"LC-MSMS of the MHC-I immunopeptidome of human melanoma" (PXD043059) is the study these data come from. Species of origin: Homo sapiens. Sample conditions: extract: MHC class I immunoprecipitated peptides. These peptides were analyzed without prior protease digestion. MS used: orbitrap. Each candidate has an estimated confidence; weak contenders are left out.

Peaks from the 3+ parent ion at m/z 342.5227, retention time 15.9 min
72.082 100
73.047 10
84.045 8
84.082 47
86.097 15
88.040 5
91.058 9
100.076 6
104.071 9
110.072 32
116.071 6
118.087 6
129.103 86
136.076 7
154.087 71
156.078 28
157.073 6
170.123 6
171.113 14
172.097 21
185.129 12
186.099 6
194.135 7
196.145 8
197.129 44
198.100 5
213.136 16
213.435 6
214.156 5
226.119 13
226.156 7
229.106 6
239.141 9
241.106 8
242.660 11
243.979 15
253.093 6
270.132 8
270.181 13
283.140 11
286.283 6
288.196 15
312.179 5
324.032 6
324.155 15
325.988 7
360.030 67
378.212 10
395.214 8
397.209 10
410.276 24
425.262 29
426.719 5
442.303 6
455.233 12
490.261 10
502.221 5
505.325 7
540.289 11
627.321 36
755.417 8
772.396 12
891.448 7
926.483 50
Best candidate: VGNKSDLRH
Confidence: 99%
PTMs: none | Molecular formula: C42H72N16O14 | Monoisotopic mass: 1024.5414 Da | Error: +4.7 ppm | Cleavages seen: 7 of 8 | Order not shown by the fragments: G2-N3
Labelled peaks: y1 +H = 156.078 | y2 +R = 312.179 | y3 +L = 425.262 | y3^2 = 213.136 | y4 +D = 540.289 | y5 +S = 627.321 | y6 +K = 755.417 | y6^2 = 378.212 | y8 +GN = 926.483 | y7-NH3^2 = 426.719 | y8-NH3^2 = 455.233 | a2 = 129.103 | Imm-V = 72.082 | Imm-K-NH3 = 84.082 | Imm-L/I = 86.097 | Imm-D = 88.040 | Imm-H = 110.072